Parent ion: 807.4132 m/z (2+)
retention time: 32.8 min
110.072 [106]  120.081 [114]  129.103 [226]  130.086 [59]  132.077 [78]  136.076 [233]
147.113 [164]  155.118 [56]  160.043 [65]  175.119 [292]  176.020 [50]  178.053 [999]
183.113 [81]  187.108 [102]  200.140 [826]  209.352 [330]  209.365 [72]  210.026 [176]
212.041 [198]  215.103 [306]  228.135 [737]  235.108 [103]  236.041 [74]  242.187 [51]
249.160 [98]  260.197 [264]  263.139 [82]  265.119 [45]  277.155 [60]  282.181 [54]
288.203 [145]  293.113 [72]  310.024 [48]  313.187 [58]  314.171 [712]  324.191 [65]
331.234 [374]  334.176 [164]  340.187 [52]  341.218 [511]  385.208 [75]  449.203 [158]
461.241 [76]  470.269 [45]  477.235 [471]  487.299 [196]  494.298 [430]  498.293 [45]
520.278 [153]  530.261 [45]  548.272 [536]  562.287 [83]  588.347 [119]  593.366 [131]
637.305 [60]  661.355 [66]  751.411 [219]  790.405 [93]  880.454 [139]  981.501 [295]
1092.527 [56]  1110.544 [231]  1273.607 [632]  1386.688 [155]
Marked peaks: Imm-Y = 136.076, y_1 = 175.119, a_2 = 200.140, b_2 = 228.135, int(PSK) = 313.187, b_3-17 = 324.191, b_3 = 341.218, int(YTPS) = 449.203, y_4-17 = 470.269, y_4 = 487.299, y_5 = 588.347, y_10(2+) = 637.305, y_6 = 751.411, y_7 = 880.454, y_8 = 981.501, y_9-18 = 1092.527, y_9 = 1110.544, y_10 = 1273.607, y_11 = 1386.688
Match: NLIYETEYTPSKR
Est. probability: 0.99
Elemental formula: C72H112N18O24 | Precursor error: +1.3 ppm | Intensity explained: 39% | Bonds covered: 9 of 12 | Order not shown by the fragments: N1-L2, P10-K12

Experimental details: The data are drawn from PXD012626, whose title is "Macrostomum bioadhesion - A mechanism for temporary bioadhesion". Species: Macrostomum lignano. Sample details: strain: DV1; material: tail tissue; extract: deglycosylated. Cleavage enzyme: trypsin. Run on Q Exactive, fragmented with HCD.